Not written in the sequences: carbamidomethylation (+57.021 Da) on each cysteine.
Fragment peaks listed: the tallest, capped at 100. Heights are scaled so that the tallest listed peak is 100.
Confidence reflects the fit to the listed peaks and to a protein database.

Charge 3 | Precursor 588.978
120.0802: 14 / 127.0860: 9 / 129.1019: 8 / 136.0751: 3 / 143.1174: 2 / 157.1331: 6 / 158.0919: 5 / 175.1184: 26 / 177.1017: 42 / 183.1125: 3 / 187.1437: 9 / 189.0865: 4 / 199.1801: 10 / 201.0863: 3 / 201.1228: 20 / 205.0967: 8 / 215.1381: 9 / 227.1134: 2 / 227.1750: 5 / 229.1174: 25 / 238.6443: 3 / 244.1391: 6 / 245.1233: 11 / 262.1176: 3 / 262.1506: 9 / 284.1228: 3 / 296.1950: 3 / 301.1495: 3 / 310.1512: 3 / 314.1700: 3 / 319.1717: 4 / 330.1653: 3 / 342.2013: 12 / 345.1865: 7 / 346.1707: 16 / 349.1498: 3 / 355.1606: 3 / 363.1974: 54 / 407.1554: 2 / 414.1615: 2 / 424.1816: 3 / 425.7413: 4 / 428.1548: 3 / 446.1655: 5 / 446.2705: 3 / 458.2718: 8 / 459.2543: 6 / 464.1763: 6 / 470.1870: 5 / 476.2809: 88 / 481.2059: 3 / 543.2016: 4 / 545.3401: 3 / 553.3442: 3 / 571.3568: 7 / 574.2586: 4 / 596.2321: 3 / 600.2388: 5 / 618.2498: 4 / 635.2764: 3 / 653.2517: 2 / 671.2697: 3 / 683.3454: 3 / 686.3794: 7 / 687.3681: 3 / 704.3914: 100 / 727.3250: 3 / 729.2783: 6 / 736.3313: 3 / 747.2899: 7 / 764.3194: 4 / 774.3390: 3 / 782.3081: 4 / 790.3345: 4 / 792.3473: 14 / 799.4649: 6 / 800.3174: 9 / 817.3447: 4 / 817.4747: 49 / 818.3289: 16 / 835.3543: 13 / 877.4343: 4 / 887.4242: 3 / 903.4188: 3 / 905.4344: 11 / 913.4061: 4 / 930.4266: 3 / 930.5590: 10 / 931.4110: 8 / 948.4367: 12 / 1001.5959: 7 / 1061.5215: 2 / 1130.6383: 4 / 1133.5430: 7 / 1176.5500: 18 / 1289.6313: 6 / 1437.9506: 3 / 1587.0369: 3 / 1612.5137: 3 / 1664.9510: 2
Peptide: GFGSDK[+43.0058]EAILDIITSR
Assignment confidence: 98%
Modifications: carbamylation on K6; Explained intensity: 79%; From protein: Annexin A6 (ANXA6, P08133); Protein positions: 35-50; Taxon: Homo sapiens; Observed mass: 1763.912 Da
Assignments:
ion	m/z
y6	704.3914
y4	476.2809
y3	363.1974
y7	817.4747
a2	177.1017
y1	175.1184
internal LD	229.1174
internal LD-CO	201.1228
b11	1176.5500
y3-NH3	346.1707
b8-NH3	818.3289
imm(F)	120.0802
b8	835.3543
internal ILD	342.2013
b9	948.4367
y2-NH3	245.1233
internal IL-CO	199.1801
y8	930.5590
internal IT-CO	187.1437
y2	262.1506
internal IT	215.1381
b9-NH3	931.4110
b2	205.0967
y4-H2O	458.2718
y6-H2O	686.3794
y3-H2O	345.1865
b7-NH3	747.2899
y9	1001.5959
y5-H2O	571.3568
y2-H2O	244.1391
b12	1289.6313
b5	464.1763
y7-H2O	799.4649
y4-NH3	459.2543
y1-NH3	158.0919
b5-H2O	446.1655
internal IL	227.1750
b8-H2O	817.3447
internal TS	189.0865
b7	764.3194
y10	1130.6383
b6-NH3	618.2498
y6-NH3	687.3681
internal K[+43.0058]E	301.1495
b4	349.1498
b3	262.1176
y4^2+	238.6443
b9-H2O	930.4266
internal EAI	314.1700
internal EA	201.0863
b6	635.2764
b10	1061.5215
internal FGSD	407.1554

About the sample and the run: The specimen is from Homo sapiens. Sample conditions: clinical group: histologically normal; time: fetal; material: testis; extract: basic reversed-phase peptide fractionation; method: basic reversed-phase fractionation, LTQ Orbitrap Elite; fraction: 27. Cleaved with trypsin. Fragmentation was done with HCD.